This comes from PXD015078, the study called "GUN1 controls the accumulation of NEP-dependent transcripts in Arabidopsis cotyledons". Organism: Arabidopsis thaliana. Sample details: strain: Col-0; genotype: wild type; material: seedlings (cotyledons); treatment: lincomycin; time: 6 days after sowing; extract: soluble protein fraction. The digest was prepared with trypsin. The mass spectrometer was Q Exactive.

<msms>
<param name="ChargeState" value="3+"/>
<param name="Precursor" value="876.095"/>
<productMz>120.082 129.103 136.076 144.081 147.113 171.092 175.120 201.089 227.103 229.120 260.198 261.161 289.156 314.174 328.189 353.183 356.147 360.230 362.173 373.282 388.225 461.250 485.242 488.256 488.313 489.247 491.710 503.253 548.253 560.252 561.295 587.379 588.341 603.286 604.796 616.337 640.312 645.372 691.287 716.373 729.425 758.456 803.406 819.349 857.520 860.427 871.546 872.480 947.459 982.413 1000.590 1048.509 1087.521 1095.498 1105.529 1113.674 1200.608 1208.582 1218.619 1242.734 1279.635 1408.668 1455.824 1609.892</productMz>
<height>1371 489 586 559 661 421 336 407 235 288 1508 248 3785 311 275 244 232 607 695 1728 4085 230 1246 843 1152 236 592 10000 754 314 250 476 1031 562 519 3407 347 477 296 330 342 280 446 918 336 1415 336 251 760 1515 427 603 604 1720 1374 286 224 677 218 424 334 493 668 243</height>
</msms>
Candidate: (-17.03)-QPDHVMQYLLAELGTSGSLDGQQR, confident
Mods: cyclisation to pyroglutamate on the N-terminus; Molecular formula: C112H176N32O39S; Calculated monoisotopic mass: 2625.2493 Da; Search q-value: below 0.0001; Observed mass: 2625.263 Da; Residues whose order the peaks leave open: Q1-V5, G21-Q23
Peak labels: 136.076 = immonium Y; 175.120 = y1+; 314.174 = int LAE; 488.256 = y4+; 491.710 = b8++; 548.253 = b9++; 560.252 = b5+; 603.286 = y5+; 604.796 = b10++; 640.312 = b11++; 691.287 = b6+; 716.373 = y6+; 803.406 = y7+; 819.349 = b7+; 860.427 = y8+; 947.459 = y9+; 982.413 = b8+; 1048.509 = y10+; 1087.521 = y11-H2O+; 1095.498 = b9+; 1105.529 = y11+; 1200.608 = y12-H2O+; 1208.582 = b10+; 1218.619 = y12+; 1408.668 = b12+